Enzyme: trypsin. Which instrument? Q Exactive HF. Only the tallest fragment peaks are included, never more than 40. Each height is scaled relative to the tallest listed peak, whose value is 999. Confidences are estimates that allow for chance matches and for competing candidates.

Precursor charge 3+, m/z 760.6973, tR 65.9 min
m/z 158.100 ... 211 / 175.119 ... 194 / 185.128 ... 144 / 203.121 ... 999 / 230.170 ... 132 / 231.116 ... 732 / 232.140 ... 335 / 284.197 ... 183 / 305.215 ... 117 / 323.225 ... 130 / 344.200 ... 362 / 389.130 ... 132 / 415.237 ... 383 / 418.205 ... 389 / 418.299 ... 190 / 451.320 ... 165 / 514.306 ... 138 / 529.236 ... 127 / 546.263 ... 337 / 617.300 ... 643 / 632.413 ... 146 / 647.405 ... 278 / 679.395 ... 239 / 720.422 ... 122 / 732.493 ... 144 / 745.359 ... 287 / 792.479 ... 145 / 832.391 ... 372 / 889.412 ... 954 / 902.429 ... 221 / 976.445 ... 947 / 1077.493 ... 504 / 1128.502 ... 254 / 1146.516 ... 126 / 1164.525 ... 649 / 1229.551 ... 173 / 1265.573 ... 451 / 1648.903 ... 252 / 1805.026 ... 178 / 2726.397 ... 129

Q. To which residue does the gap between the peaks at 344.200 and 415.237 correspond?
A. For a gap of 71.037, the match is alanine (A), with residue mass 71.037.

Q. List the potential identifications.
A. MVLAVSDGELTSTSGSQAQGEGR (0.99)

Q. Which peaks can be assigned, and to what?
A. 175.119 [y1], 185.128 [internal-LA], 203.121 [a2], 231.116 [b2], 232.140 [y2], 284.197 [internal-VLA], 344.200 [b3], 389.130 [internal-SDGE], 415.237 [b4], 418.205 [y4], 514.306 [b5], 529.236 [y5-NH3], 546.263 [y5], 617.300 [y6], 745.359 [y7], 832.391 [y8], 889.412 [y9], 902.429 [b9], 976.445 [y10], 1077.493 [y11], 1146.516 [y12-H2O], 1164.525 [y12], 1265.573 [y13]

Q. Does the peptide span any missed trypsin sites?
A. None were missed.

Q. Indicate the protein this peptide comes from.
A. Regulator of G-protein signaling 14 (Rgs14, O08773), residues 15 to 37.